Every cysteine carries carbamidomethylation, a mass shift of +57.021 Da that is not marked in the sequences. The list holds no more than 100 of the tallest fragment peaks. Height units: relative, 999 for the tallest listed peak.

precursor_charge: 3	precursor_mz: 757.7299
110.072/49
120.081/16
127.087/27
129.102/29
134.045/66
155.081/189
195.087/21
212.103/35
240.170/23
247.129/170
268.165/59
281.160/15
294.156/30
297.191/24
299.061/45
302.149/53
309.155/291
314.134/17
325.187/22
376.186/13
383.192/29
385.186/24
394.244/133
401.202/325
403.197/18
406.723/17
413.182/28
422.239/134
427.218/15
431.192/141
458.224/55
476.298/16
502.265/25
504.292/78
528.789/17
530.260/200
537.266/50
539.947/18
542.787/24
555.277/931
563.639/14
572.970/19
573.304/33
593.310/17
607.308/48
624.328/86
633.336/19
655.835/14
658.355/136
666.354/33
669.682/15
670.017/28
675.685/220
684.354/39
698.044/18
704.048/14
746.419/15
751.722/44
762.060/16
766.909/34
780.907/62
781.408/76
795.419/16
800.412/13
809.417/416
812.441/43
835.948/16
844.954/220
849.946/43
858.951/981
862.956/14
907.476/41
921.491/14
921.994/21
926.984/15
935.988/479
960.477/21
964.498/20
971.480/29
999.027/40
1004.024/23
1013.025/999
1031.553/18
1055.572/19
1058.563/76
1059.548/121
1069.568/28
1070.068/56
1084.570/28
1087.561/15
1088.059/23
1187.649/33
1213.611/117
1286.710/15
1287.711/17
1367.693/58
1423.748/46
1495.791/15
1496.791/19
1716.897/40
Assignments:
ion	m/z
y1 +D	134.045
y2 +L	247.129
y4 +PG	401.202
y5 +G	458.224
y6 +P	555.277
y11	1058.563
y21^2	1087.561
b2 +PG	155.081
b3 +F	302.149
b4 +E	431.192
b5 +V	530.260
b6 +K	658.355
b9 +PSE	971.480
b10 +L	1084.570
b10^2	542.787
b11 +E	1213.611
b11^2	607.308
b12^2 +P	655.835
b13 +L	1423.748
b14^2 +H	780.907
b15^2 +G	809.417
b16 +V	1716.897
b16^2	858.951
b17^2 +P	907.476
b18^2 +G	935.988
b20^2 +PG	1013.025
b21^2 +L	1069.568
y4-H2O	383.192
y6-H2O	537.266
b4-H2O	413.182
b15-H2O^2	800.412
b16-H2O^2	849.946
b18-H2O^2	926.984
b20-H2O^2	1004.024
a2	127.087
a4	403.197
a5	502.265
precursor-H2O^3	751.722
int. HG	195.087
int. GPG	212.103
int. PGL	268.165
int. HGV	294.156
int. PGPG	309.155
int. PSE	314.134
int. GPGL	325.187
int. FEV	376.186
int. PGPGL	422.239
int. PSEL	427.218
int. PLHGV	504.292
immonium H	110.072
immonium F	120.081
b14^2 13C	781.408
b21^2 13C	1070.068
y21^2 13C	1088.059
Match: PGFEVKPSELEPLHGVPGPGLD 0.99
Calculated mass: 2270.1583 Da; Precursor error: +4.2 ppm; Explained intensity: 80%

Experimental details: Taxon: Homo sapiens. Sample conditions: strain: U2OS; material: cells; extract: SUMO-modified peptides enriched; method: Q Exactive HF, unfractionated; fraction: unfractionated. Fragmentation was carried out by HCD.